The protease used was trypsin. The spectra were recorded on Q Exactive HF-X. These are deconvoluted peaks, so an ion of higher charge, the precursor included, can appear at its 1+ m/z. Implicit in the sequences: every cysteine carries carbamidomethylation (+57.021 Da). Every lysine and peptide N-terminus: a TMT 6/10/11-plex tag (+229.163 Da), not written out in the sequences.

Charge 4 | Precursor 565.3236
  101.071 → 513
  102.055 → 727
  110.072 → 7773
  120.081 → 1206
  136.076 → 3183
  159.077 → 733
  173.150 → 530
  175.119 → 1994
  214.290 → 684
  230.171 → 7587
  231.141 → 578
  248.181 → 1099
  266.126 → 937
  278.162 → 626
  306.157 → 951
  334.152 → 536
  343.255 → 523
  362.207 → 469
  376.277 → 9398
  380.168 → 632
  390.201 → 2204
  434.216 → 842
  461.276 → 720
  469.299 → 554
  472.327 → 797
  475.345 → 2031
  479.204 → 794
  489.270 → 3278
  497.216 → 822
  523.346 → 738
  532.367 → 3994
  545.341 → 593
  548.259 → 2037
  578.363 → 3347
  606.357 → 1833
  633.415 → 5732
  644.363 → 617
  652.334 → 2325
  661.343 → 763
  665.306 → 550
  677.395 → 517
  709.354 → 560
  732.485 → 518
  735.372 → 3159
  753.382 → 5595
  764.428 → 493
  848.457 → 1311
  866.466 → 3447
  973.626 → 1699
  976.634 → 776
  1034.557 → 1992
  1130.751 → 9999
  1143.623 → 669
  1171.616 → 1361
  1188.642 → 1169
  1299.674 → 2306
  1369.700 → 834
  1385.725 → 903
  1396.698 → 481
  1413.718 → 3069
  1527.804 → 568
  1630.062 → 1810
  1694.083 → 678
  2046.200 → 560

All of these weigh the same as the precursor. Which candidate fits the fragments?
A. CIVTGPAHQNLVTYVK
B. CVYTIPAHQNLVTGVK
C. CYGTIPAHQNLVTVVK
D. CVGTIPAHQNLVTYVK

Selected: B, CVYTIPAHQNLVTGVK. Series b and y, matched ions: 3 for A, 14 for B, 3 for C and 4 for D.

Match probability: 0.99
Annotation:
* 376.277 = y1
* 475.345 = y2
* 532.367 = y3
* 633.415 = y4
* 732.485 = y5
* 390.201 = b1
* 489.270 = b2
* 652.334 = b3
* 753.382 = b4
* 866.466 = b5
* 1034.557 = b7
* 1171.616 = b8
* 1299.674 = b9
* 1413.718 = b10
* 735.372 = b4-H2O
* 848.457 = b5-H2O
* 1396.698 = b10-NH3
* 362.207 = a1
* 461.276 = a2
* 1143.623 = a8
* 1385.725 = a10
* 159.077 = int. TG
* 266.126 = int. HQ
* 306.157 = int. PAH
* 380.168 = int. HQN
* 434.216 = int. PAHQ
* 548.259 = int. PAHQN
* 661.343 = int. PAHQNL
* 101.071 = imm. Q
* 110.072 = imm. H
* 136.076 = imm. Y
* 230.171 = intact tag